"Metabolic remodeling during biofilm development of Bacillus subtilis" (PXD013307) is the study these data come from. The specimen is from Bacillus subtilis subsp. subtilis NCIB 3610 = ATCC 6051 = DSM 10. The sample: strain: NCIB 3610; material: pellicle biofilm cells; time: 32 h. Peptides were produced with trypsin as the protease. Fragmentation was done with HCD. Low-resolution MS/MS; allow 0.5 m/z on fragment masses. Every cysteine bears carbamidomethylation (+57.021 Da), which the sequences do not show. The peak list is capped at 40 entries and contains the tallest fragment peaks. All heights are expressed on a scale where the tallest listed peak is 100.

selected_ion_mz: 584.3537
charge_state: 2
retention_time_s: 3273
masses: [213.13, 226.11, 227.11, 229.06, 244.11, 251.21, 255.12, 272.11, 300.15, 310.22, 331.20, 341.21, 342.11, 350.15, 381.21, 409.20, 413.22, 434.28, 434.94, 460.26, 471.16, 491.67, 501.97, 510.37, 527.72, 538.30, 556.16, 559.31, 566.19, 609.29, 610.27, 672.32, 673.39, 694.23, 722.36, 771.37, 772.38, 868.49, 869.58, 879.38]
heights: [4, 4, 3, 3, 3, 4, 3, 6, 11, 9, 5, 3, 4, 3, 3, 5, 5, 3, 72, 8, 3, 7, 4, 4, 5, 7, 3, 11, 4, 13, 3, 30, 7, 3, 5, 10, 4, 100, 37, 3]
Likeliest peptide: DAIPVLVEALK - 0.99
Mods: none
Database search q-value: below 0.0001
Protein's organism: Bacillus subtilis
Measured neutral mass: 1166.693 Da
Annotated peaks: 272.11 [a(3)]; 300.15 [b(3)]; 331.20 [y(3)]; 434.94 [y(8) 2+]; 460.26 [y(4)]; 559.31 [y(5)]; 609.29 [b(6)]; 610.27 [b(6) 13C]; 672.32 [y(6)]; 673.39 [y(6) 13C]; 771.37 [y(7)]; 772.38 [y(7) 13C]; 868.49 [y(8)]; 869.58 [y(8) 13C]